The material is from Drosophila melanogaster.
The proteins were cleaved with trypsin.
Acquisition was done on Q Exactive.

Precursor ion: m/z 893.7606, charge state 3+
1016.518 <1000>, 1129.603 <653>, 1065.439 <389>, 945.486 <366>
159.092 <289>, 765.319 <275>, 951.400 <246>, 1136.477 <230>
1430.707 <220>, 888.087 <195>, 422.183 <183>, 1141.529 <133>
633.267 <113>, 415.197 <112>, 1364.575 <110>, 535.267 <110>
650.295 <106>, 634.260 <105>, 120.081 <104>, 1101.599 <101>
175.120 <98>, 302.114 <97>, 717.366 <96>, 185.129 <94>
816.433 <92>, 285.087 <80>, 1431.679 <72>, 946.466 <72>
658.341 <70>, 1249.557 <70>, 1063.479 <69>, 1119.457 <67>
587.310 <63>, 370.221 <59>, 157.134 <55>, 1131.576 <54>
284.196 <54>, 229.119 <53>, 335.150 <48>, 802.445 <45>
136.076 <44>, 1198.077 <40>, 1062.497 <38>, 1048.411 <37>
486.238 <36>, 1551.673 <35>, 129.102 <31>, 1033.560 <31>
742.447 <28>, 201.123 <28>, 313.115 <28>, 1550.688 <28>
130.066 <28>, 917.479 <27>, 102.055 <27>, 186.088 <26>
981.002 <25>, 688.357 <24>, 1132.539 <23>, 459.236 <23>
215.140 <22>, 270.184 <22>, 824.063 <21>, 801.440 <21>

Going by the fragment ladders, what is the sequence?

The neutral mass calculated from the precursor m/z 893.7606 and charge 3+ is 2678.260 Da.

y series, read from the C-terminus, beginning at water plus a proton (19.018):
y1 175.120: +156.102 = R
y2 335.150: +160.030 = C(+57.02)
y3 422.183: +87.033 = S
y4 535.267: +113.084 = L/I
y5 650.295: +115.028 = D
y6 765.319: +115.024 = D
y7 951.400: +186.081 = W
y8 1065.439: +114.039 = N
y9 1136.477: +71.038 = A
y10 1249.557: +113.080 = L/I
y11 1364.575: +115.018 = D
Step from the last y ion to MH+: 1314.69 = a stretch that the mass alone does not identify

b ladder, read from the N-terminal end, beginning with a proton (1.007):
b(n) 370.221: +369.214 = a stretch that the mass alone does not identify
b(n) 717.366: +347.145 = a stretch that the mass alone does not identify
b(n) 816.433: +99.067 = V
b(n) 945.486: +129.053 = E
b(n) 1016.518: +71.032 = A
b(n) 1129.603: +113.085 = L/I
b(n) 1430.707: +301.104 = possibly D + W

Joining the ladders at b 1129.603 and y 1364.575: 186.10 = W

Reading, N- to C-terminus: [gap 369.214][gap 347.145]VEALWDLANWDDLSC[Carbamidomethyl]R (unresolved stretches are given as masses). I and L are not distinguished.

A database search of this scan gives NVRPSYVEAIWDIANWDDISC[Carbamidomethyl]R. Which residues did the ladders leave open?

369.214: NVR, 369.212 by calculation
347.145: PSY, 347.148 by calculation
The peptide's calculated mass is 2678.255 Da.

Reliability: 0.99
Interpreted peaks: 102.055 imm. E, 136.076 imm. Y, 157.134 int. AI-CO, 159.092 imm. W, 175.120 y(1), 185.129 int. AI, 186.088 int. AN, 201.123 int. IS, 229.119 int. VE, 302.114 int. WD, 335.150 y(2), 370.221 b(3), 415.197 int. IWD, 422.183 y(3), 486.238 int. AIWD, 535.267 y(4), 633.267 y(5)-NH3, 650.295 y(5), 658.341 b(11)^2, 717.366 b(6), 765.319 y(6), 816.433 b(7), 888.087 precursor-NH3^3, 917.479 a(8), 945.486 b(8), 951.400 y(7), 1016.518 b(9), 1048.411 y(8)-NH3, 1063.479 y(17)^2, 1065.439 y(8), 1101.599 a(10), 1119.457 y(9)-NH3, 1129.603 b(10), 1136.477 y(9), 1249.557 y(10), 1364.575 y(11), 1430.707 b(12), 1550.688 y(12)